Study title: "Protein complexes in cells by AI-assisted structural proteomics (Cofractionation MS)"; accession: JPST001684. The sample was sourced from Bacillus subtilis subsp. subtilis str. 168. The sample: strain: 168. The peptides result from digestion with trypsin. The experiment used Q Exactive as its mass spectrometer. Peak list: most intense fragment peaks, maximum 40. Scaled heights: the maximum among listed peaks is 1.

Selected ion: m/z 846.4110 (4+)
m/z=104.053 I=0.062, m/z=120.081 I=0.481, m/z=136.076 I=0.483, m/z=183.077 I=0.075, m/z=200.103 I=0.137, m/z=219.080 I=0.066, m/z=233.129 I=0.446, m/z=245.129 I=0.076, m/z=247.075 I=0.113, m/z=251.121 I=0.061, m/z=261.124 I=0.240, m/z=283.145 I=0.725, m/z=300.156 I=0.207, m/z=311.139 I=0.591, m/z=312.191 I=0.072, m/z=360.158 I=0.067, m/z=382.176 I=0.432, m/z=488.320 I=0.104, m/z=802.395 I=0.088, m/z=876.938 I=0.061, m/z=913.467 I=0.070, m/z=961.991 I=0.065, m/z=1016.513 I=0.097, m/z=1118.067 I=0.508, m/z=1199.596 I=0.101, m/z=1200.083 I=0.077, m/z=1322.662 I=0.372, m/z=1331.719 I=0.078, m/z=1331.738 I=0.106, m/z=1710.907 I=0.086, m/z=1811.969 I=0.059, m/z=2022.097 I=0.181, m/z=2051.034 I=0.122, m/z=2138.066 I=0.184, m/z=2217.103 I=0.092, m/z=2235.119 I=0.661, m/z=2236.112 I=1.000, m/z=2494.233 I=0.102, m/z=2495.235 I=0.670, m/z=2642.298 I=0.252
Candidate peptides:
* FYALDMFPYPSGAGLHVGHPEGYTATDILSR	90%
Mods: none | Precursor error: +0.6 ppm | Bonds covered: 12 of 30 | Protein match: Leucine--tRNA ligase (leuS, P36430) | Species: Bacillus subtilis | Neutral mass: 3381.615 Da
Annotation: 104.053 = imm(M); 120.081 = imm(F); 136.076 = imm(Y); 219.080 = int. DM-28; 233.129 = int. PY-28; 245.129 = int. FP; 247.075 = int. DM; 261.124 = int. PY; 283.145 = a2; 300.156 = int. ALD; 311.139 = b2; 360.158 = int. LDM; 382.176 = b3; 488.320 = y4; 876.938 = y16(2+); 961.991 = y18(2+); 1118.067 = y22(2+); 1199.596 = y23(2+); 1322.662 = y12; 2051.034 = y20; 2138.066 = y21; 2217.103 = y22-18; 2235.119 = y22; 2236.112 = y22 isotope; 2495.235 = y24; 2642.298 = y25